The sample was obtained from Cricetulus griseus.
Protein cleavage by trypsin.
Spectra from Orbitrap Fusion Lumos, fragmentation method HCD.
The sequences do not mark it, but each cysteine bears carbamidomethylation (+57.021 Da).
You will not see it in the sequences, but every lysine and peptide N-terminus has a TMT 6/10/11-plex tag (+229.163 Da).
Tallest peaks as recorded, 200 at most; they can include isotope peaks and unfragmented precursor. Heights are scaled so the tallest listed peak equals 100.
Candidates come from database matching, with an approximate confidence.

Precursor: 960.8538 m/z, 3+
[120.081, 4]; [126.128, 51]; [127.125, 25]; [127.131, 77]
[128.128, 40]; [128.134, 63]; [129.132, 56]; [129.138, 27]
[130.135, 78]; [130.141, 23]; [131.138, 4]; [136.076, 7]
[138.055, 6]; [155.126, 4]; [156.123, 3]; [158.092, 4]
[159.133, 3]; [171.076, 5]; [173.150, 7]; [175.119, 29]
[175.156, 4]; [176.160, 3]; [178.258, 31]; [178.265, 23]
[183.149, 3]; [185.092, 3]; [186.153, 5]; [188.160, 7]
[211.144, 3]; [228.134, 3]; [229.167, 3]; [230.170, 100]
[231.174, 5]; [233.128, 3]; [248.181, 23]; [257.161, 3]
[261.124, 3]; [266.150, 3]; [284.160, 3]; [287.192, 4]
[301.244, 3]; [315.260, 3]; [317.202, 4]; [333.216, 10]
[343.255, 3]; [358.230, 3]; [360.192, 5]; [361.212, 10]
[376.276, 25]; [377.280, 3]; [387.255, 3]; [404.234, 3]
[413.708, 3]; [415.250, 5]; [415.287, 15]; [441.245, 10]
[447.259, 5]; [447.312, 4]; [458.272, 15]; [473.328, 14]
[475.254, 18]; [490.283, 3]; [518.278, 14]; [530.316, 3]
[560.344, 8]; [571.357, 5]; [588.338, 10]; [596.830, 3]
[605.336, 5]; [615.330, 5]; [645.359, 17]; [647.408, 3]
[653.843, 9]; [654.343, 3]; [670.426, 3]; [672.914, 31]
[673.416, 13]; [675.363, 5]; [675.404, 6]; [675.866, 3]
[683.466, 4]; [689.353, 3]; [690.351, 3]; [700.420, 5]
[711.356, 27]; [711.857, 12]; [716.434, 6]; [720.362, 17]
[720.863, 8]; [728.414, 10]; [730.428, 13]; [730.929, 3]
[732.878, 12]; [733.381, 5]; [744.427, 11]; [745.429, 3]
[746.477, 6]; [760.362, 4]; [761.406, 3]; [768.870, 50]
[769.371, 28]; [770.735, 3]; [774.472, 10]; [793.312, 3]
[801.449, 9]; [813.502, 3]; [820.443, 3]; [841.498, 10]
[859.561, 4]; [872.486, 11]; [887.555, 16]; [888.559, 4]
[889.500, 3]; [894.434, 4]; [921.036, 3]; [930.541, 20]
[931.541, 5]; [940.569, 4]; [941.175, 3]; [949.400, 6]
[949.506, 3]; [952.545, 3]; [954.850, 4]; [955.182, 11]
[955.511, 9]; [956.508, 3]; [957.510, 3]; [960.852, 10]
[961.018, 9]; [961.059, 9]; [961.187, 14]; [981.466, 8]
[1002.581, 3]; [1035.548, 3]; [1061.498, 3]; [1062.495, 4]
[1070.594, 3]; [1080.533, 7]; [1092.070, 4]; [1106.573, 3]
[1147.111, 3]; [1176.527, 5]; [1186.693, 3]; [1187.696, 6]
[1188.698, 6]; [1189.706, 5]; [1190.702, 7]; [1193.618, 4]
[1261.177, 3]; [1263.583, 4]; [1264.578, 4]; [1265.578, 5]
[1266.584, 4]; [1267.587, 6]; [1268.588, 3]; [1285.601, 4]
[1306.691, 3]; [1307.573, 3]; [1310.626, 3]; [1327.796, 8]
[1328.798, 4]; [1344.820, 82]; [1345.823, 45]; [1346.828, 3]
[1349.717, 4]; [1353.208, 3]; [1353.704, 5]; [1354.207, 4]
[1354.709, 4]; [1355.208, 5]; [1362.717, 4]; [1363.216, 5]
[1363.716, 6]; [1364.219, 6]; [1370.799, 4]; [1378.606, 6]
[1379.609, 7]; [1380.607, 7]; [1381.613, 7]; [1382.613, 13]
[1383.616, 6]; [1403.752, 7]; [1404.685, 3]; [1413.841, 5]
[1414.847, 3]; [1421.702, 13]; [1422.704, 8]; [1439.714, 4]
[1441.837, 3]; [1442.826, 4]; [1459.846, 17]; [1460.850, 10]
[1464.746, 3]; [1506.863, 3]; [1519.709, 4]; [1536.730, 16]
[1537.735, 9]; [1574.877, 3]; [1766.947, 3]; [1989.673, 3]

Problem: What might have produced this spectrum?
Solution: MNLGVGAYRDDN(+0.98)GKPYVLPSVR (0.99)

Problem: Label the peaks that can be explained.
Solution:
- tag ion, 230.17
- y10, 1344.82
- reporter, 130.14
- reporter, 127.13
- reporter, 128.13
- reporter, 129.13
- reporter, 126.13
- b12++, 768.87
- y10 isotope, 1345.82
- reporter, 128.13
- y10++, 672.91
- y1, 175.12
- b12++ isotope, 769.37
- b11++, 711.36
- reporter, 129.14
- reporter, 127.13
- reporter, 130.14
- y8, 930.54
- b2, 475.25
- y11, 1459.85
- b4, 645.36
- b12, 1536.73
- y4, 458.27
- internal GK, 415.29
- prec+++ isotope, 961.19
- y11++, 730.43
- b11, 1421.70
- y10++ isotope, 673.42
- b11++ isotope, 711.86
- b7, 872.49
- b5, 744.43
- prec-NH3+++, 955.18
- y11 isotope, 1460.85
- b3, 588.34
- b1, 361.21
- prec+++, 960.85
- y4-NH3, 441.25
- a1, 333.22
- prec-NH3+++ isotope, 955.51
- b12 isotope, 1537.74
- b10++, 653.84
- b6, 801.45
- a3, 560.34
- y10-NH3, 1327.80
- b11 isotope, 1422.70
- immonium Y, 136.08
- internal GKPY, 675.40
- a5, 716.43
- y5, 571.36
- tag ion isotope, 231.17
- y8 isotope, 931.54
- internal PYV, 360.19
- a2, 447.26
- prec-H2O+++, 954.85
- y11-NH3, 1442.83
- b12-NH3++, 760.36
- y10-NH3 isotope, 1328.80
- reporter, 131.14
- b12-NH3, 1519.71
- y1-NH3, 158.09
- internal PSV, 284.16
- internal LP-CO, 183.15
- b10++ isotope, 654.34
- internal PS, 185.09
- y6, 670.43
- y11-H2O, 1441.84
- b8, 1035.55
- internal PY, 261.12
- y11++ isotope, 730.93
- b11-NH3, 1404.69
- b5 isotope, 745.43
- internal LP, 211.14
- y12, 1574.88
- internal NL, 228.13
- internal PY-CO, 233.13
- y19++, 1147.11
- internal PSV-H2O, 266.15
- y2-NH3, 257.16
- y10 2nd isotope, 1346.83
- internal N(+0.98)GK, 530.32

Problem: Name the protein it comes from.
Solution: Aspartate aminotransferase (H671_3g9301, A0A061IAK8), residues 60 to 81; number of other genes with the same peptide: 3.